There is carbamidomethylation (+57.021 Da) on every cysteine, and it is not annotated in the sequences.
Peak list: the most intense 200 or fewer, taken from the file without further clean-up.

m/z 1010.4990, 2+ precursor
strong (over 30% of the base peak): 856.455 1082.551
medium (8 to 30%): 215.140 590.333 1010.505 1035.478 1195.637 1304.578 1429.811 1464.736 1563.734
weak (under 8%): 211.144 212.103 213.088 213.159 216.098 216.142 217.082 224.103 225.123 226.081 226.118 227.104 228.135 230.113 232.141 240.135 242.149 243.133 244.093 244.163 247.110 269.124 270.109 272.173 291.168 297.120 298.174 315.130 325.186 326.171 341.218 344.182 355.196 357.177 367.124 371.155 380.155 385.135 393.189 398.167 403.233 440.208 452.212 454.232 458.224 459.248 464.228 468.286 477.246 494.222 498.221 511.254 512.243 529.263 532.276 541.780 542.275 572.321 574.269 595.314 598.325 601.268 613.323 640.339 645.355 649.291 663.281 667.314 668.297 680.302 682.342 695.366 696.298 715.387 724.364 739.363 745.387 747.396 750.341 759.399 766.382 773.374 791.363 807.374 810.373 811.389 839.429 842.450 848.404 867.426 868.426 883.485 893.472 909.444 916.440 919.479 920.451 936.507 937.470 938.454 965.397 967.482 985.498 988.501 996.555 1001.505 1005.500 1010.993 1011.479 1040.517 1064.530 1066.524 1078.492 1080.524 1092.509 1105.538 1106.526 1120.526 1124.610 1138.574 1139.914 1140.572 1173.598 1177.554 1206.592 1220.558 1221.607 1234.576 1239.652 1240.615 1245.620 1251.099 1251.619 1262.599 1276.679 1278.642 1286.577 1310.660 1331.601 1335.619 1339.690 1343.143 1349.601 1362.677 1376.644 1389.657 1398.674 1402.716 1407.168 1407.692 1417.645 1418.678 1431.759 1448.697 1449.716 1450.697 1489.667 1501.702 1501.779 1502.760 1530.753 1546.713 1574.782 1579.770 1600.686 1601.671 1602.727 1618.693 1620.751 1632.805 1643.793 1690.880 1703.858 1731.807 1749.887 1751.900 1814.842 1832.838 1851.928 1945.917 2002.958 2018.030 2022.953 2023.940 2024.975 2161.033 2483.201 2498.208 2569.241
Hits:
  QSTAMVYDQLPVIDHFR, 0.80
  QSATMVYDQLPVIDHFR, 0.05
  another sequence or form, 0.15
Two adjacent residues could be the other way round.
Observed mass: 2018.983 Da
Interpreted peaks for the first candidate: y3 at 459.248 | y4 at 574.269 | y7 at 883.485 | y8 at 996.555 | y9 at 1124.610 | y10 at 1239.652 | y11 at 1402.716 | y12 at 1501.779 | y13 at 1632.805 | y14 at 1703.858 | b2 at 216.098 | b11 at 1234.576 | y16-H2O++ at 937.470 | b4-NH3 at 371.155 | b6-NH3 at 601.268 | a11 at 1206.592 | parent-H2O++ at 1001.505 | parent++ at 1010.505

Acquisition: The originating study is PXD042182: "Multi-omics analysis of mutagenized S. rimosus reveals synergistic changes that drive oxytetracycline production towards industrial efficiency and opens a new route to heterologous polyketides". The material is from Streptomyces rimosus subsp. rimosus. Proteolysis: trypsin. Data acquired on Q Exactive HF. Note that fragments of known charge are reported as if singly charged.